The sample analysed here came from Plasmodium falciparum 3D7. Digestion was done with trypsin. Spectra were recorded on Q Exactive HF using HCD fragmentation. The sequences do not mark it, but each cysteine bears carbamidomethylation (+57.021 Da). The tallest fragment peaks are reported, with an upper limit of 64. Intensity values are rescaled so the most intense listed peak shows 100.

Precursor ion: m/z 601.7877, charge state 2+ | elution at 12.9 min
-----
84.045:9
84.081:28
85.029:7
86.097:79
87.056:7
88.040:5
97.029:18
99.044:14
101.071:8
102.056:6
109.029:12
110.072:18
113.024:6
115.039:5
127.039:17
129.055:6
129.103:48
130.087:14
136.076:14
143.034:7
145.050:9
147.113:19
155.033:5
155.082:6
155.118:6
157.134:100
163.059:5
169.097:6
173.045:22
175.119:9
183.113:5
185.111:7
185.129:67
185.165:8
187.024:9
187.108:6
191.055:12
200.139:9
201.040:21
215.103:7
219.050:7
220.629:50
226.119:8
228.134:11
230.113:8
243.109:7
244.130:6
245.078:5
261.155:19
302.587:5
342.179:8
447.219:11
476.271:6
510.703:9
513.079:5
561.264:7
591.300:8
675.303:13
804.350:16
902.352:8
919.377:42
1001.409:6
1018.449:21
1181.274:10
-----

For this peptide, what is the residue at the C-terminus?
Lysine (K)

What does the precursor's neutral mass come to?
M = (m/z − 1.00728) × 2 = 1201.561 Da.

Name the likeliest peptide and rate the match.
- ALVDENNGENK - 0.99

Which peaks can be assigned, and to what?
immonium E-H2O 84.045 | immonium K-NH3 84.081 | immonium L/I 86.097 | immonium N 87.056 | immonium D 88.040 | immonium E 102.056 | y1-H2O 129.103 | y1-NH3 130.087 | y1 147.113 | a2 157.134 | b2 185.129 | internal-VD-CO 187.108 | internal-VD 215.103 | y2-NH3 244.130 | internal-DE 245.078 | y2 261.155 | y4 447.219 | y5 561.264 | y6 675.303 | y7 804.350 | y8-NH3 902.352 | y8 919.377 | y9 1018.449

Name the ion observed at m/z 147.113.
The annotation at m/z 147.113 is y1, which stands for the last residue (K), charge 1+.